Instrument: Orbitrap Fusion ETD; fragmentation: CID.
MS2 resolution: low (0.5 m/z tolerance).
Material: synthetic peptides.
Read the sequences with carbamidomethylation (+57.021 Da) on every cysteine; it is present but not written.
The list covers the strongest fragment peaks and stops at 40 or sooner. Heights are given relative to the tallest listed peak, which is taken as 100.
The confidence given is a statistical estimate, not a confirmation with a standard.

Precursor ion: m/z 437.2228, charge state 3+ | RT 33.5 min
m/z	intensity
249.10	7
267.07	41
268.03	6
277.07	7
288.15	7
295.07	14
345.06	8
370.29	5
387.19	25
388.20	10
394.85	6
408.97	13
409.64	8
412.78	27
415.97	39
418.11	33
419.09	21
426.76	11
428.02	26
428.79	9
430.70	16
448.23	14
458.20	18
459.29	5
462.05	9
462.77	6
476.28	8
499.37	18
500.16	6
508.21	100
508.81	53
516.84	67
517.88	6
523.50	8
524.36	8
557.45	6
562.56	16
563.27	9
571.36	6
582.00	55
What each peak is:
* 288.15 = y2
* 387.19 = y3
* 458.20 = y4
* 571.36 = y5
* 508.21 = y8(2+)
* 582.00 = y9(2+)
* 295.07 = b2
* 426.76 = b6(2+)
* 462.05 = b7(2+)
* 267.07 = a2
* 459.29 = y4 iso1
Putative peptide: FFCHM(ox)LAVIR
Posterior probability: 99%
Could also be: none in contention
Modifications: oxidation on M5 | Theoretical neutral mass: 1308.6471 Da | Matched intensity: 39% | Cleavages seen: 6 of 9 | Order taken from the database: C3-M5, I9-R10